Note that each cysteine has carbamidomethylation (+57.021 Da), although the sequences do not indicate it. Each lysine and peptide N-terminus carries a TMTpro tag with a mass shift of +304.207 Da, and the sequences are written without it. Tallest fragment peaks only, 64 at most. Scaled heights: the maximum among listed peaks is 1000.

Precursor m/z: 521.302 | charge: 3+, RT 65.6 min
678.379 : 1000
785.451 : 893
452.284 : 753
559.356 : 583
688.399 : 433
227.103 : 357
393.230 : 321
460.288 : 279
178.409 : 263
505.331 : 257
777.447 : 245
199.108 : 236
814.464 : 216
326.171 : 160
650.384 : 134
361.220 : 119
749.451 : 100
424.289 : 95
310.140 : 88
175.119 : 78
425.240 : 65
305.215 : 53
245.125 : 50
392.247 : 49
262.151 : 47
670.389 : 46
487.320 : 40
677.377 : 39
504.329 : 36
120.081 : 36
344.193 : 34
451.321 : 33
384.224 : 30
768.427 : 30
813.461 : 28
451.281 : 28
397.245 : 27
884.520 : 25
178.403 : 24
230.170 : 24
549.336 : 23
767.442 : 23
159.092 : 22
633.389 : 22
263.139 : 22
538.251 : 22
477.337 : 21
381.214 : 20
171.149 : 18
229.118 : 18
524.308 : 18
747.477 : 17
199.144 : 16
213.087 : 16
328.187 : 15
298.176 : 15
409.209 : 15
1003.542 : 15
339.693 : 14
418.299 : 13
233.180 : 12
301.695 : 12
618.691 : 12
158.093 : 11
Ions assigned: y1 +R 175.119, y2 +S 262.151, y3 +V 361.220, y4 +V 460.288, y5 +V 559.356, y6 +E 688.399, y7 +P 785.451, y7^2 393.230, y8 +V 884.520, b1 +F 452.284, b2 +P 549.336, b3 +E 678.379, b4 +V 777.447, b6 +PE 1003.542, y1-NH3 158.093, y2-NH3 245.125, y3-NH3 344.193, y6-H2O 670.389, y7-H2O 767.442, y7-NH3 768.427, y7-H2O^2 384.224, a1 424.289, a3 650.384, a4 749.451, internal VV-CO 171.149, internal PE-CO 199.108, internal VV 199.144, internal PE 227.103, internal EV 229.118, internal PEV 326.171, internal EVV 328.187, internal VPEV 425.240, internal PEVVV 524.308, F immonium 120.081, cleaved tag 305.215
Rank 1: FPEVPEVVVSR
Reliability: 99%
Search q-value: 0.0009 | Protein match: TGF-beta-activated kinase 1 and MAP3K7-binding protein 2 (TAB2, Q9NYJ8)

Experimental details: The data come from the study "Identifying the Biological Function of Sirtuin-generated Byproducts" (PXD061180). The sample is from Homo sapiens. The sample: strain: HCT116; material: cell lysate; extract: soluble fraction after 48-58 °C heat gradient; multiplexed treatments: water control, O-acetyl-ADP-ribose, ADP-ribose, nicotinamide, NAD, AMP (1 mM each). Protease used: trypsin. Note that the data were acquired on Orbitrap Fusion Lumos with HCD fragmentation.